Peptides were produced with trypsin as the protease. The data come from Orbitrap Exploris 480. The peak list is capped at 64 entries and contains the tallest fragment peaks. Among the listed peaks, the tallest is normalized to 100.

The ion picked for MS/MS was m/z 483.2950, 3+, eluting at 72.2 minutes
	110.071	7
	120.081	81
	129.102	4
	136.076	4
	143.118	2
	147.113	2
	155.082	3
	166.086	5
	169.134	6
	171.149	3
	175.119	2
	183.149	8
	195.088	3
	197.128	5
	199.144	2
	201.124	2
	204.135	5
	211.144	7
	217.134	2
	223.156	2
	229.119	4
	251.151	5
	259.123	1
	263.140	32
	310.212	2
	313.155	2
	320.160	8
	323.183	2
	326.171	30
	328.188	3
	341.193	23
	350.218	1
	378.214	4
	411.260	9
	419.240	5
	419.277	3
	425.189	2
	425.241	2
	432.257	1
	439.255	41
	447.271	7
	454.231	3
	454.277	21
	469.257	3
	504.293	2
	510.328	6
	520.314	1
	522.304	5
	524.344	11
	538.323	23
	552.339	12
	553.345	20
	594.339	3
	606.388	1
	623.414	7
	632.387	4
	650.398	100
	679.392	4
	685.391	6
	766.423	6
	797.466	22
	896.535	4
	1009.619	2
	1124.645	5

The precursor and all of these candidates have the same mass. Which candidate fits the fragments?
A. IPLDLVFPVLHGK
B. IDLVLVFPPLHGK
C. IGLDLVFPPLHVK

Option: A; peptide: IPLDLVFPVLHGK. Matched b and y ions stand at 13 for A, 5 for B and 1 for C.

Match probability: 99%
Assignments:
  650.398 y6
  120.081 F immonium
  439.255 b4
  326.171 internal PLD
  538.323 internal PLDLV
  341.193 y3
  797.466 y7
  454.277 y4
  553.345 y5
  552.339 b5
  524.344 a5
  411.260 a4
  183.149 a2
  447.271 internal PVLH
  110.071 H immonium
  211.144 b2
  685.391 internal PLDLVF
  169.134 internal PV-CO
  251.151 internal LH
  204.135 y2
  197.128 internal PV
  1124.645 y10
  896.535 y8
  129.102 y1-H2O
  229.119 internal LD
  328.188 internal DLV
  195.088 internal HG
  504.293 internal PVLHG
  1009.619 y9
  323.183 y3-H2O
  310.212 internal PVL
  201.124 internal LD-CO
  147.113 y1
  223.156 internal LH-CO
  350.218 internal VLH